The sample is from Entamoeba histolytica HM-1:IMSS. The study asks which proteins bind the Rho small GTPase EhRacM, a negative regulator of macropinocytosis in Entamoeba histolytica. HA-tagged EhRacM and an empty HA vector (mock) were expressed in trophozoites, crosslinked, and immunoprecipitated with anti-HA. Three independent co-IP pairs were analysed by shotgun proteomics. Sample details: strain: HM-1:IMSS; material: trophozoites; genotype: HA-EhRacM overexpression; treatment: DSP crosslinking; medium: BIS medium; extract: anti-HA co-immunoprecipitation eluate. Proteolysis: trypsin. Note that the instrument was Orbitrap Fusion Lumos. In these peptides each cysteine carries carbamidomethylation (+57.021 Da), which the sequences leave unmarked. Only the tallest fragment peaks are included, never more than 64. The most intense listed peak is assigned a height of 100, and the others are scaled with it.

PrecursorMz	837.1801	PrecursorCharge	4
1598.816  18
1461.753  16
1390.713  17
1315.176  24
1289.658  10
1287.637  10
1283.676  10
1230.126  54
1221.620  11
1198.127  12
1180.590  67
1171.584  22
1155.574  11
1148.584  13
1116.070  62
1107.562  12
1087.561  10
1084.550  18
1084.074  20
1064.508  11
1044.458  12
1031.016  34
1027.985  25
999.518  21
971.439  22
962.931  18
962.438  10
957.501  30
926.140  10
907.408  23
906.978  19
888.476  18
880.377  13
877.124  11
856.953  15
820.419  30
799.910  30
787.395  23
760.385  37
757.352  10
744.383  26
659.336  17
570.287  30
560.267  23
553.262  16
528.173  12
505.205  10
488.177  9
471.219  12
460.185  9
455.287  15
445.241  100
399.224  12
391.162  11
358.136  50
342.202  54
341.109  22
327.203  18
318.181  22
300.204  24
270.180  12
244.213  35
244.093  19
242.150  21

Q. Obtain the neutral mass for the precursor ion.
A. First m/z − 1.00728, then × 4: 3344.691 Da.

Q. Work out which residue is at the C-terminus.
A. Lysine, written K.

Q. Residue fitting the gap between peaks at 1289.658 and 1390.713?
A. Observed 101.055, residue mass 101.048, matched to threonine (T).

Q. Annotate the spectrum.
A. 445.241: y5, 560.267: y6, 659.336: y7, 760.385: y8, 888.476: y9, 1289.658: y13, 1390.713: y14, 1461.753: y15, 1598.816: y16, 799.910: y16²⁺, 906.978: y18²⁺, 957.501: y19²⁺, 1031.016: y20²⁺, 1087.561: y21²⁺, 1116.070: y22²⁺, 744.383: y22³⁺, 1180.590: y23²⁺, 787.395: y23³⁺, 1230.126: y24²⁺, 820.419: y24³⁺, 1315.176: y26²⁺, 877.124: y26³⁺, 926.140: y27³⁺, 327.203: b3, 570.287: b5, 999.518: y10-NH3, 1171.584: y12-NH3, 1084.074: y22-CH4SO²⁺, 1107.562: y22-NH3²⁺, 1148.584: y23-CH4SO²⁺, 1198.127: y24-CH4SO²⁺, 1221.620: y24-NH3²⁺, 553.262: b5-NH3, 757.352: b7-NH3, 1155.574: b11-NH3, 244.093: int(NE), 270.180: int(GIV), 318.181: int(FGI), 342.202: int(IVE), 358.136: int(NNE), 391.162: int(NEF), 399.224: int(GIVE), 471.219: int(INNE), 505.205: int(NNEF)

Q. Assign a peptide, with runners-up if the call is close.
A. VINNEFGIVEGLM(+15.99)TTIHATTATQKTVDGPSGK
Match confidence: near certain

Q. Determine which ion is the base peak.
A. At m/z 445.241 the ion is y5, which denotes the last 5 residues (GPSGK), charge 1+.